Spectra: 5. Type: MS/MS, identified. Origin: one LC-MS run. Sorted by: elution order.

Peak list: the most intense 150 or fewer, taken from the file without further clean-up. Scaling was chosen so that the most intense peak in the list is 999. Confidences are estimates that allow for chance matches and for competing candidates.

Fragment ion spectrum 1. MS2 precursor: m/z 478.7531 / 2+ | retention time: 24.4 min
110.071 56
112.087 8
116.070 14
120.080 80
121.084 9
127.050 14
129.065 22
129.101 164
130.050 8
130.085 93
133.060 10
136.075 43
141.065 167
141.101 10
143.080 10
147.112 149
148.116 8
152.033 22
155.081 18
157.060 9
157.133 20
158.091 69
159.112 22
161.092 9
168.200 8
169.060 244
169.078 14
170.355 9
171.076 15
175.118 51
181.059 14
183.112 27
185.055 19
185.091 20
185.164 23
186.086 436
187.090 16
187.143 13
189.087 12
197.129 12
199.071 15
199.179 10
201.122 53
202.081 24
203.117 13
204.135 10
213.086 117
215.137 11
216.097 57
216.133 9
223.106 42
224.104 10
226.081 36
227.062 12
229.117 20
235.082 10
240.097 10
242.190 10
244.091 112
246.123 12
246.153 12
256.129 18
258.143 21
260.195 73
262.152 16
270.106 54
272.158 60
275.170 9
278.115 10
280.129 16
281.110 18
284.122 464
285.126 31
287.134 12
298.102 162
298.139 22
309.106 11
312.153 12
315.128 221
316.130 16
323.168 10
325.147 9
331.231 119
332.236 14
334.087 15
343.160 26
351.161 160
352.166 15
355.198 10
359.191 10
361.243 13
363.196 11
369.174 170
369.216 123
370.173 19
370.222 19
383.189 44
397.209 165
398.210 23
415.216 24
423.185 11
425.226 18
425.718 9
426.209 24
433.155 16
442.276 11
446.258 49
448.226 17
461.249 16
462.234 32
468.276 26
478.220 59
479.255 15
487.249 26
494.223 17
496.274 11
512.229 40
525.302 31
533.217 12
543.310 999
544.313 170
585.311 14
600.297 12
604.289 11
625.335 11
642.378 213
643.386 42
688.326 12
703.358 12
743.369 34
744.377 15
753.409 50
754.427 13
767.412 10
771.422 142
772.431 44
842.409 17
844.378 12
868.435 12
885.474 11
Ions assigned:
y1	147.112
y2	260.195
y3	331.231
y4	446.258
y5	543.310
y5²⁺	272.158
y6	642.378
y7	771.422
b2	186.086
b3	315.128
y1-H2O	129.101
y1-NH3	130.085
y5-H2O	525.302
y7-H2O	753.409
y8-NH3	868.435
b2-NH3	169.060
b3-NH3	298.102
b5-NH3	494.223
a2	158.091
a3	287.134
internal-PD-CO	185.091
internal-VP	197.129
internal-EV-CO	201.122
internal-PD	213.086
internal-NE-CO	216.097
internal-NE-H2O	226.081
internal-EV	229.117
internal-NE	244.091
internal-PDA	284.122
internal-VPD	312.153
internal-NEV-H2O	325.147
internal-NEV	343.160
internal-VPDA	383.189
y1+i	148.116
b2+i	187.090
internal-PDA+i	285.126
b3+i	316.130
y3+i	332.236
y5+i	544.313
y6+i	643.386
y7+i	772.431
Proposed peptides:
#1 ANEVPDAIK (confidence 0.99)
Modifications: none; Chemical formula: C41H69N11O15; Calculated monoisotopic mass: 955.4975 Da; Order taken from the database: A1-N2

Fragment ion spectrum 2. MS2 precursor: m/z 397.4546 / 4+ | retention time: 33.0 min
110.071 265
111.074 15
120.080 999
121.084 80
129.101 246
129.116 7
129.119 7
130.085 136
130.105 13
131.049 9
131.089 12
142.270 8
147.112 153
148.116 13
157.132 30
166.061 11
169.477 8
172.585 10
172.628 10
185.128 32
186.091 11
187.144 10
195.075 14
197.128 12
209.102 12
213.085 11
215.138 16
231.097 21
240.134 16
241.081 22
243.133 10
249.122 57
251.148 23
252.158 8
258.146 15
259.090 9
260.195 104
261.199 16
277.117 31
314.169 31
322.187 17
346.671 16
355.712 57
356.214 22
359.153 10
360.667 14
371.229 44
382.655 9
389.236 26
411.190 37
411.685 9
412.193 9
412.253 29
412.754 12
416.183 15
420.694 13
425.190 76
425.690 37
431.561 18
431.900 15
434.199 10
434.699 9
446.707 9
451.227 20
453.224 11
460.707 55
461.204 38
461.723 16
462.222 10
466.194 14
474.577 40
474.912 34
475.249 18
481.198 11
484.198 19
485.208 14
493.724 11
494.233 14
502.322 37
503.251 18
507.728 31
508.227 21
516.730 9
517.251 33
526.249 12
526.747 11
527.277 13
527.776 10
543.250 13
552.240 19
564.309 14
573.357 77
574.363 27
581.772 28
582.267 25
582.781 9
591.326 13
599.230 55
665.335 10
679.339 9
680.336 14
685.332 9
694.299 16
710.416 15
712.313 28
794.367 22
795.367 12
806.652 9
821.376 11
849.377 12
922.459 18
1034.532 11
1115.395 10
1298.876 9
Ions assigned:
y1	147.112
y2	260.195
y3	389.236
y4	502.322
y5	573.357
y6	710.416
y6²⁺	355.712
y7²⁺	412.253
y9²⁺	527.277
y10²⁺	591.326
b2	277.117
b6²⁺	382.655
b8²⁺	507.728
b9²⁺	543.250
y1-H2O	129.101
y1-NH3	130.085
y3-H2O	371.229
a2	249.122
internal-AL-CO	157.132
internal-AL	185.128
internal-HA	209.102
internal-LE-CO	215.138
internal-EE-CO	231.097
internal-EE-H2O	241.081
internal-LE	243.133
internal-LH	251.148
internal-EE	259.090
internal-ALE	314.169
internal-LHA	322.187
internal-LEI	356.214
internal-KDD	359.153
internal-HALE	451.227
internal-DDLH	481.198
immonium H	110.071
immonium F	120.080
immonium H+i	111.074
immonium F+i	121.084
y1-NH3+i	131.089
y1+i	148.116
y2+i	261.199
y7²⁺+i	412.754
b8²⁺+i	508.227
y9²⁺+i	527.776
y5+i	574.363
Proposed peptides:
#1 FEEKDDLHALEIK (confidence 0.99)
Modifications: none; Chemical formula: C71H111N17O24; Calculated monoisotopic mass: 1585.7988 Da; Order taken from the database: F1-E2

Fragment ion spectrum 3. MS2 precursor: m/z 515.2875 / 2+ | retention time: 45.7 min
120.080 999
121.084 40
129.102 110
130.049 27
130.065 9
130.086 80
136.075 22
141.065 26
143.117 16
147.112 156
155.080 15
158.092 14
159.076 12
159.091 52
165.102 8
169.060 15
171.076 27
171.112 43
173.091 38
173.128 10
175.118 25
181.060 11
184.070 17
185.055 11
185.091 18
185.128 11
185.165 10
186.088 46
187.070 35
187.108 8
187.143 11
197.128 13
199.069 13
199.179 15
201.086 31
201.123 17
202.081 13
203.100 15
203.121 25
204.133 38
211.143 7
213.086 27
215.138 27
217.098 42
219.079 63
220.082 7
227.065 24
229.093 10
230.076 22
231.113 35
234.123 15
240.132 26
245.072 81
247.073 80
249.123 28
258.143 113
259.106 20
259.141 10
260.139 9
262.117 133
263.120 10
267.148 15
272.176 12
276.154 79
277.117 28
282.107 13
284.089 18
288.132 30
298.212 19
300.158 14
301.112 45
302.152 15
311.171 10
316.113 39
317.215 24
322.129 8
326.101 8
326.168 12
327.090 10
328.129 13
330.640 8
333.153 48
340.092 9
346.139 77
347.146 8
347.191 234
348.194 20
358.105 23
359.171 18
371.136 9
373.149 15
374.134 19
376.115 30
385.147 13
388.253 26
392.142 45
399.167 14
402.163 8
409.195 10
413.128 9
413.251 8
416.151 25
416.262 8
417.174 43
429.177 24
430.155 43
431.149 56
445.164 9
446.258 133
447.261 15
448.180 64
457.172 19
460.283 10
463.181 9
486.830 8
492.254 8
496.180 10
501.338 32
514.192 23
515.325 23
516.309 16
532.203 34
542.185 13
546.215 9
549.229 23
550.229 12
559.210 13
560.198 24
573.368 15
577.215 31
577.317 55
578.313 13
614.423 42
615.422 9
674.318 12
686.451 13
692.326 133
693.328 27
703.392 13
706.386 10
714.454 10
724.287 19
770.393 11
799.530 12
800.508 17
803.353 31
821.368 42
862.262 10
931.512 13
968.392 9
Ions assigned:
y1	147.112
y2	204.133
y3	317.215
y4	388.253
y5	501.338
y6	614.423
y7	800.508
b2	230.076
b3	416.151
y1-H2O	129.102
y1-NH3	130.086
y2-NH3	187.108
a2	202.081
immonium W	159.091
y6+i	615.422
Proposed peptides:
#1 NDWIIAIGK (confidence 0.90)
Modifications: none; Chemical formula: C48H76N12O13; Calculated monoisotopic mass: 1028.5655 Da; Order taken from the database: N1-D2
Apparently also in the isolation window: FNADEFEDMVAEK, 3+, precursor 515.55. Ions: b2 262.117, y2 276.154, b3 333.153, y3 347.191, y4 446.258, b4 448.180, y6 692.326, b6 724.287, y7 821.368

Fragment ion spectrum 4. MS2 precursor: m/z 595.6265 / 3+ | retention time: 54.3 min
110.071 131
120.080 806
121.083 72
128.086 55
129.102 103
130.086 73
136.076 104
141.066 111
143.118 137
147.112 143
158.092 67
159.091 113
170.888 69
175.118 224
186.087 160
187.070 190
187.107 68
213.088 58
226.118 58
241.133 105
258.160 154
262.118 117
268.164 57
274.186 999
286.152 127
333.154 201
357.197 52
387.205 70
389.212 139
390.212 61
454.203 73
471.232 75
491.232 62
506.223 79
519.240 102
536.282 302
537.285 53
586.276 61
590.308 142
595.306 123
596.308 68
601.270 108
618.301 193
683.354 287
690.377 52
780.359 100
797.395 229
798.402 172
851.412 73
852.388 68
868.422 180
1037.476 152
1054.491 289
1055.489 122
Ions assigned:
y1	175.118
y2	274.186
y3	389.212
y4	536.282
y5	683.354
y6	797.395
y7	868.422
y9	1054.491
b2	286.152
b3	357.197
b4	471.232
b5	618.301
y1-NH3	158.092
y6-NH3	780.359
y7-NH3	851.412
y9-NH3	1037.476
y9-NH3²⁺	519.240
b4-NH3	454.203
b5-NH3	601.270
a2	258.160
a5	590.308
internal-AN	186.087
internal-GE	187.070
internal-NF	262.118
internal-ANF	333.154
immonium F	120.080
immonium W	159.091
immonium F+i	121.083
y3+i	390.212
y4+i	537.285
y6+i	798.402
y9+i	1055.489
Proposed peptides:
#1 WVANFIGEANFFDVR (confidence 0.99)
Modifications: none; Chemical formula: C85H117N21O22; Calculated monoisotopic mass: 1783.8682 Da; Order taken from the database: W1-V2, G7-E8

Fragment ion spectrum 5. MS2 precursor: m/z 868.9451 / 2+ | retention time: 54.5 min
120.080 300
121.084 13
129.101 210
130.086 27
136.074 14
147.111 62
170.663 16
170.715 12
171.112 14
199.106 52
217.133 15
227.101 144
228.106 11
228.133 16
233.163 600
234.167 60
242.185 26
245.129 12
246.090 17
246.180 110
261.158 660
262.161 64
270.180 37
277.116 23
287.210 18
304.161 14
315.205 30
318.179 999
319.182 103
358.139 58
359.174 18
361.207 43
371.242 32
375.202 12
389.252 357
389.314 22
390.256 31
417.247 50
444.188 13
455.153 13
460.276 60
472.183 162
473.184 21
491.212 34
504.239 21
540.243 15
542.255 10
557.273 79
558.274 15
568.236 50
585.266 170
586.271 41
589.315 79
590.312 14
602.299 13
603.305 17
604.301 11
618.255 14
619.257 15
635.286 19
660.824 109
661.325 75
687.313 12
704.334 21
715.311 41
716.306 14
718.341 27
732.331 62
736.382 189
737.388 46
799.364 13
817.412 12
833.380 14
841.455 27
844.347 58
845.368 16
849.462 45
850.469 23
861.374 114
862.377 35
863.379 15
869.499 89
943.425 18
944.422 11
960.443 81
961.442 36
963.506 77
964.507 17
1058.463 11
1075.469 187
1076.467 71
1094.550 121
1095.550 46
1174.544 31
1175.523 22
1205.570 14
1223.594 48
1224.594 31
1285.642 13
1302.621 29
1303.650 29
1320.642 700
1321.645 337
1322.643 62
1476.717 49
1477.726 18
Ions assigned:
y1	147.111
y2	246.180
y3	361.207
y4	460.276
y5	589.315
y6	736.382
y7	849.462
y8	963.506
y9	1094.550
y10	1223.594
y11	1320.642
y11²⁺	660.824
y13	1476.717
b2	261.158
b3	318.179
b4	417.247
y1-H2O	129.101
y1-NH3	130.086
y10-H2O	1205.570
y11-H2O	1302.621
a2	233.163
a4	389.252
internal-LG	171.112
internal-PE-CO	199.106
internal-PE	227.101
internal-NI	228.133
internal-MN	246.090
internal-LGV	270.180
internal-FE	277.116
internal-PEM	358.139
internal-MNI	359.174
internal-NIF	375.202
internal-PEMN	472.183
internal-FEVD	491.212
internal-NIFE	504.239
internal-PEMNI	585.266
internal-PEMNIF	732.331
immonium F	120.080
immonium F+i	121.084
internal-PE+i	228.106
a2+i	234.167
b2+i	262.161
b3+i	319.182
a4+i	390.256
internal-PEMN+i	473.184
internal-PEMNI+i	586.271
y11²⁺+i	661.325
y6+i	737.388
y7+i	850.469
y8+i	964.507
y9+i	1095.550
y10+i	1224.594
y11+i	1321.645
y11+2i	1322.643
y13+i	1477.726
Proposed peptides:
#1 FLGVPEMNIFEVDVK (confidence 0.99)
Modifications: none; Chemical formula: C81H125N17O23S; Calculated monoisotopic mass: 1735.8855 Da; Order taken from the database: F1-L2

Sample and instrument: Proteolysis was carried out with trypsin. The peptide ions were fragmented by HCD; the mass spectrometer was Orbitrap Exploris 480.